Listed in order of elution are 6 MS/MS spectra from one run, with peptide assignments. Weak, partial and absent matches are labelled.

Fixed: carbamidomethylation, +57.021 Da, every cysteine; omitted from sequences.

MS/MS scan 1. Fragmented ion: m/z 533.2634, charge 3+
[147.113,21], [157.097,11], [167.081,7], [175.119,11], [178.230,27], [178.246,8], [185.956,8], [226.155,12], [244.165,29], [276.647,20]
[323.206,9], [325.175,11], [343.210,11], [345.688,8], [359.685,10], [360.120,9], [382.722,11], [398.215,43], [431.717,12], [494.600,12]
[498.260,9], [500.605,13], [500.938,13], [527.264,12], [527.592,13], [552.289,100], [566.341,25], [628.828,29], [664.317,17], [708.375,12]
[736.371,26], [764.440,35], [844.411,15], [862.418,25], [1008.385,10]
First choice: RSPGPGPSPTPRS[Phospho]PK
Confidence: good
Labelled peaks: 147.113 y1; 244.165 y2; 664.317 y5; 862.418 y7; 431.717 y7^2; 398.215 b4; 552.289 b6; 276.647 b6^2; 325.175 b7^2; 736.371 b8; 226.155 y2-18; 157.097 y3-98^2; 566.341 y5-98; 764.440 y7-98; 844.411 y7-18; 382.722 y7-98^2; 359.685 b8-18^2; 628.828 b13-98^2; 708.375 a8; 500.605 p-98^3; 527.264 p-18^3; 527.592 p-17^3; 500.938 p-98^3 13C

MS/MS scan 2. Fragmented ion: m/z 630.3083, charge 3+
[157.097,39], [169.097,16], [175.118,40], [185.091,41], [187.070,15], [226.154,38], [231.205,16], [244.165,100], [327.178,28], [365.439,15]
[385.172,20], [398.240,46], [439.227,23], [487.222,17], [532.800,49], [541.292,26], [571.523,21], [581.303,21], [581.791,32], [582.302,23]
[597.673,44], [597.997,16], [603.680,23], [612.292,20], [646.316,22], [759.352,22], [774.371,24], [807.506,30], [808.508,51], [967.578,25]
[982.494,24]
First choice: SPAEVKSPGEAKS[Phospho]PAEPK
Confidence: fair
Alternative assignments: SPAEVKS[Phospho]PGEAKSPAEPK - speculative
Labelled peaks for the first candidate: 244.165 y2; 541.292 y5; 185.091 b2; 385.172 b4; 982.494 b10; 226.154 y2-18; 582.302 b12-18^2; 157.097 a2

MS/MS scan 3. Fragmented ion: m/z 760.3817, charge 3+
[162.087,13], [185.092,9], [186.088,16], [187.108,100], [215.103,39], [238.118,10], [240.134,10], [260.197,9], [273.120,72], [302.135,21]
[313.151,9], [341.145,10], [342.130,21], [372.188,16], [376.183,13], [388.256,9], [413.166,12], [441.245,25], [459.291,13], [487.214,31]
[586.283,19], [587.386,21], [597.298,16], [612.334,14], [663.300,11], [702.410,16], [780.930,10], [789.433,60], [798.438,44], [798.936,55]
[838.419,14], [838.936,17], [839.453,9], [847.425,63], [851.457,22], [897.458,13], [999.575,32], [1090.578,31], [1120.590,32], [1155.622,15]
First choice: DVSGQVPSAGKSS[Phospho]PTVDKAQLK
Confidence: fair
Alternative assignments: DVSGQVPSAGKS[Phospho]SPTVDKAQLK - speculative
Labelled peaks for the first candidate: 260.197 y2; 388.256 y3; 459.291 y4; 587.386 y5; 702.410 y6; 999.575 y9; 847.425 y16^2; 215.103 b2; 302.135 b3; 487.214 b5; 586.283 b6; 1155.622 y11-98; 798.438 y16-98^2; 838.419 y16-18^2; 341.145 b4-18; 897.458 b19-98^2; 187.108 a2; 185.092 int PS; 186.088 int GQ; 273.120 int SGQ; 313.151 int PSAG; 372.188 int VSGQ; 441.245 int PSAGK; 612.334 int PTVDKA; 798.936 y16-98^2 13C

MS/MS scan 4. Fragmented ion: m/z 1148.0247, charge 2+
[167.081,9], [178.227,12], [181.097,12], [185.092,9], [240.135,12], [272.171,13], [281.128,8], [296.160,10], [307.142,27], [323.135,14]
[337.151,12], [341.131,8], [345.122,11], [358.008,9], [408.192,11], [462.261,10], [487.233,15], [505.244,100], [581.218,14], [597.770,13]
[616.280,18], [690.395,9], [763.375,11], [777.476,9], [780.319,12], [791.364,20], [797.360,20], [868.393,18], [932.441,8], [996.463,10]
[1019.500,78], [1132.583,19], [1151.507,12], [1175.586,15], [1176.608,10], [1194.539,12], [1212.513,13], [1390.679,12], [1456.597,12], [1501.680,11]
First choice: QSSLPS[Phospho]PQEELPSSNATSVEK
Confidence: tentative
Alternative assignments: QSS[Phospho]LPSPQEELPSSNATSVEK - speculative
Labelled peaks for the first candidate: 462.261 y4; 1019.500 y10; 1132.583 y11; 1390.679 y13; 1501.680 y14-17

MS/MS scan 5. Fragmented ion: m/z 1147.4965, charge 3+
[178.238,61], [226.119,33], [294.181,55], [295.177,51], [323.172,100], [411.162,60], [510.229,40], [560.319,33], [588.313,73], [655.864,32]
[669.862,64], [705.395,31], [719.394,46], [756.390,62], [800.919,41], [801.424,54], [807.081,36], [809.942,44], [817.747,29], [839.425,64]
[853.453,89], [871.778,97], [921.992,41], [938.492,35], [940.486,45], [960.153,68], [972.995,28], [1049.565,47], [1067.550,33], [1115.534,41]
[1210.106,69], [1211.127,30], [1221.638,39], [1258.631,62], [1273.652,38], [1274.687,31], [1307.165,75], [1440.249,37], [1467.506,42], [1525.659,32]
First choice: IREEIDKFGIHVYQFPECDS[Phospho]DEDEDFK
Confidence: tentative
Labelled peaks: 294.181 y2; 756.390 b6; 669.862 b11^2; 719.394 b12^2; 938.492 b15^2

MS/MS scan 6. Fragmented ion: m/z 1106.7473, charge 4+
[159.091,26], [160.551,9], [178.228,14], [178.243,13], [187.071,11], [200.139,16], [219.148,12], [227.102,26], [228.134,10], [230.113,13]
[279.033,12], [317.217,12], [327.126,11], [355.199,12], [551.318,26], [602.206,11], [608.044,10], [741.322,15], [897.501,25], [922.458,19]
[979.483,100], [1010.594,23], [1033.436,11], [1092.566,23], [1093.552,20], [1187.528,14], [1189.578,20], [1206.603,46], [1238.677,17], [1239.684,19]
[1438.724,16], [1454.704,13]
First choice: TASIKPEVALLDTQDMENMS[Phospho]DDDGWEFVNLGDQQSFGIK
Confidence: tentative
Alternative assignments: TASIKPEVALLDT[Phospho]QDMENMSDDDGWEFVNLGDQQSFGIK - speculative
Labelled peaks for the first candidate: 317.217 y3; 551.318 y5; 922.458 y8; 979.483 y9; 1092.566 y10; 1206.603 y11; 897.501 b9; 1010.594 b10; 1189.578 y11-17; 355.199 b4-18; 200.139 int NL-28; 227.102 int PE; 228.134 int NL; 230.113 int TQ; 159.091 W immonium

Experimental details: Taxonomy: Mus musculus. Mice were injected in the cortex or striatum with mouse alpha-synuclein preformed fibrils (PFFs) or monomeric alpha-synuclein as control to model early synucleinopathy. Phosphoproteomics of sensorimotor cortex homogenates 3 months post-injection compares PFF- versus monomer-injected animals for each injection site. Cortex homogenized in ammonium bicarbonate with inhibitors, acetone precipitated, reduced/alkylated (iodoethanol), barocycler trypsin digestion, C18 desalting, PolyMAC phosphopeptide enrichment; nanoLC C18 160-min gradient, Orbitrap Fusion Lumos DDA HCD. Conditions of this sample: strain: C57; material: sensorimotor cortex homogenate; treatment: alpha-synuclein preformed fibrils; time: 3 months post-injection; extract: phosphopeptide enrichment (PolyMAC). Digest: trypsin. Tandem mass spectra were obtained on Orbitrap Fusion Lumos by means of HCD fragmentation.